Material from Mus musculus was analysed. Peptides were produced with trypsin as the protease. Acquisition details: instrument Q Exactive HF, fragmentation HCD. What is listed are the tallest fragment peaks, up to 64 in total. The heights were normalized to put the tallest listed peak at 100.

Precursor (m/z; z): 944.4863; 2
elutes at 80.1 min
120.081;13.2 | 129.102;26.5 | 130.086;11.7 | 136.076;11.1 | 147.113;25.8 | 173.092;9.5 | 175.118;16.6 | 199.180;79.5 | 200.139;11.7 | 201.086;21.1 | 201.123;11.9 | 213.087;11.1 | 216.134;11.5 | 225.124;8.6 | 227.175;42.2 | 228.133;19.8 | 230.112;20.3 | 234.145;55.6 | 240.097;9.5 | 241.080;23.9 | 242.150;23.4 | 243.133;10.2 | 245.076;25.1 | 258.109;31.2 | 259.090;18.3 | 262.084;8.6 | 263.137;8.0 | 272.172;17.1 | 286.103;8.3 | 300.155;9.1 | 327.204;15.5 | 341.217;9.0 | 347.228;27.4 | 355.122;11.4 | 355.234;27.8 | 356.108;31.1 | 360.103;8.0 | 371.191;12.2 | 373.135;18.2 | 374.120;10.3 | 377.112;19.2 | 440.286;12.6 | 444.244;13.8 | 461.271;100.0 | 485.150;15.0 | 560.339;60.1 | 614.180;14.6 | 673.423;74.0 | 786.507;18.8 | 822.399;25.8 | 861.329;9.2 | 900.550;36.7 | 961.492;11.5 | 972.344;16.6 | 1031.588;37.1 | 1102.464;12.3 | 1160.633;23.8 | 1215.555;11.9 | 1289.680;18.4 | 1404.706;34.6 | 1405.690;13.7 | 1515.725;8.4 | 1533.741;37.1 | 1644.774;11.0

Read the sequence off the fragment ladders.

The 2+ precursor ion, m/z 944.4863, has neutral mass 1886.958 Da.

The y series is read from the C-terminus and starts from water plus a proton (19.018):
y1 147.113: +128.095 = K
y2 234.145: +87.032 = S
y3 347.228: +113.083 = L/I
y4 461.271: +114.043 = N
y5 560.339: +99.068 = V
y6 673.423: +113.084 = L/I
y7 786.507: +113.084 = L/I
y8 900.550: +114.043 = N
y9 1031.588: +131.038 = M
y10 1160.633: +129.045 = E
y11 1289.680: +129.047 = E
y12 1404.706: +115.026 = D
y13 1533.741: +129.035 = E
Mass difference, last y ion to MH+: 354.22 = an open gap

Stepping through the b ions from the N-terminus, beginning from a proton (1.007):
b2 227.175: +226.168 = tentatively L/I + L/I
b3 355.234: +128.059 = Q
b? 1102.464: +747.230 = an open gap
b? 1215.555: +113.091 = L/I

The steps fix <gap 226.168>QEDEEMNLLVNLSK, where a mass stands for residues that they leave open. L = Leu or Ile.

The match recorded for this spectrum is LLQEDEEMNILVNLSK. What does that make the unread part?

Gap 226.168 -> LL (226.168)
Total: 1886.966 Da calculated, 1886.958 Da from the precursor.

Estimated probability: 0.99
Explained peaks: [(129.102, "y1-H2O"), (130.086, "y1-NH3"), (147.113, "y1"), (199.180, "a2"), (200.139, "internal NI-CO"), (201.123, "internal LS"), (216.134, "y2-H2O"), (227.175, "b2"), (228.133, "internal NI"), (230.112, "internal QE-CO"), (234.145, "y2"), (240.097, "internal QE-H2O"), (241.080, "internal EE-H2O"), (242.150, "internal LQ"), (245.076, "internal ED"), (258.109, "internal QE"), (259.090, "internal EE"), (327.204, "internal LVN"), (341.217, "internal NIL"), (347.228, "y3"), (355.122, "internal QED-H2O"), (355.234, "b3"), (356.108, "internal EDE-H2O"), (371.191, "internal LQE"), (373.135, "internal QED"), (374.120, "internal EDE"), (440.286, "internal NILV"), (444.244, "y4-NH3"), (461.271, "y4"), (560.339, "y5"), (673.423, "y6"), (786.507, "y7"), (822.399, "y14-H2O++"), (900.550, "y8"), (1031.588, "y9"), (1102.464, "b9"), (1160.633, "y10"), (1215.555, "b10"), (1289.680, "y11"), (1404.706, "y12"), (1515.725, "y13-H2O"), (1533.741, "y13"), (1644.774, "y14-NH3")]